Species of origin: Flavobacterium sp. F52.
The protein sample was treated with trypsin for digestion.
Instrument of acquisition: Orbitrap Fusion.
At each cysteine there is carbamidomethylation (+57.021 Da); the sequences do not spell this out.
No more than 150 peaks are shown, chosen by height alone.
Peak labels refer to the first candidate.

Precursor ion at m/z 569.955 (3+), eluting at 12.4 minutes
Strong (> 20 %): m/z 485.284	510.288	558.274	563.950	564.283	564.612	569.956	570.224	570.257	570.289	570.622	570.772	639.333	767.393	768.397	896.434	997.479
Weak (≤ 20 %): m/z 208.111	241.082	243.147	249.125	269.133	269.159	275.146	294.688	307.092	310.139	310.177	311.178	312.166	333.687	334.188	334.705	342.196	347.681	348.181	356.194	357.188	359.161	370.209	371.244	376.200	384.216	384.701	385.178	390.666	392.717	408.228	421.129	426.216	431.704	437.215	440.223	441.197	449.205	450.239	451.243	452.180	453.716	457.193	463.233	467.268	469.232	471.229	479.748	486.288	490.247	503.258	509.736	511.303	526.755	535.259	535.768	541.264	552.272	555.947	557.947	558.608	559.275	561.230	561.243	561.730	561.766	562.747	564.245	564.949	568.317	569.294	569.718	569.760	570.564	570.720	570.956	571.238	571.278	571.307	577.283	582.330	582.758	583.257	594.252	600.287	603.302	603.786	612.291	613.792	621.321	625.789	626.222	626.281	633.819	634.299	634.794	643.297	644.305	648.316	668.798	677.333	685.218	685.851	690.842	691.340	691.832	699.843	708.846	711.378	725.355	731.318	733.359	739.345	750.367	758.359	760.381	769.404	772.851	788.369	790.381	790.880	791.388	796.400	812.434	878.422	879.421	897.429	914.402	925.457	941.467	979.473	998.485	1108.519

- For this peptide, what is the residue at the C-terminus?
  It is lysine (K).

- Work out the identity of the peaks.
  [(243.147, "b2+"), (310.177, "y2+"), (347.681, "b6-NH3++"), (356.194, "b6++"), (357.188, "NKN internal"), (371.244, "b3+"), (457.193, "PETE internal"), (467.268, "b4-H2O+"), (471.229, "b8++"), (485.284, "b4+"), (486.288, "b4+ M+1"), (490.247, "y8-H2O++"), (510.288, "y4+"), (526.755, "b9-NH3++"), (535.259, "b9++"), (563.950, "precursor-H2O+++"), (564.283, "precursor-NH3+++"), (564.612, "precursor-NH3+++ M+1"), (564.949, "precursor-NH3+++ M+2"), (569.956, "precursor+++"), (570.289, "precursor+++ M+1"), (570.622, "precursor+++ M+2"), (570.956, "precursor+++ M+3"), (582.330, "b5+"), (603.786, "y10-NH3++"), (612.291, "y10++"), (621.321, "y5-H2O+"), (634.299, "b11-H2O++"), (639.333, "y5+"), (643.297, "b11++"), (690.842, "b12-H2O++"), (691.340, "b12-NH3++"), (699.843, "b12++"), (711.378, "b6+"), (733.359, "y12++"), (750.367, "y6-NH3+"), (767.393, "y6+"), (768.397, "y6+ M+1"), (769.404, "y6+ M+2"), (772.851, "b13-NH3++"), (790.381, "y13++"), (790.880, "y13++ M+1"), (791.388, "y13++ M+2"), (812.434, "b7+"), (878.422, "y7-H2O+"), (879.421, "y7-H2O+ M+1"), (896.434, "y7+"), (897.429, "y7+ M+1"), (941.467, "b8+"), (979.473, "y8-H2O+"), (997.479, "y8+"), (998.485, "y8+ M+1"), (1108.519, "y9-H2O+")]

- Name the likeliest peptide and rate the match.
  {"KNKNPETEQESLYK": 0.99}

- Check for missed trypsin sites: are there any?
  Yes; the enzyme missed 2, after K1 and K3.

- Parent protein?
  N-acetylmuramic acid 6-phosphate etherase (murQ, A0A444W5B4, Flavobacterium anhuiense), residues 2 to 15 (shared; other genes: 1).

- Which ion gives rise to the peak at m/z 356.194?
  The signal at m/z 356.194 is annotated b6++: the first 6 residues (KNKNPE), charge 2+.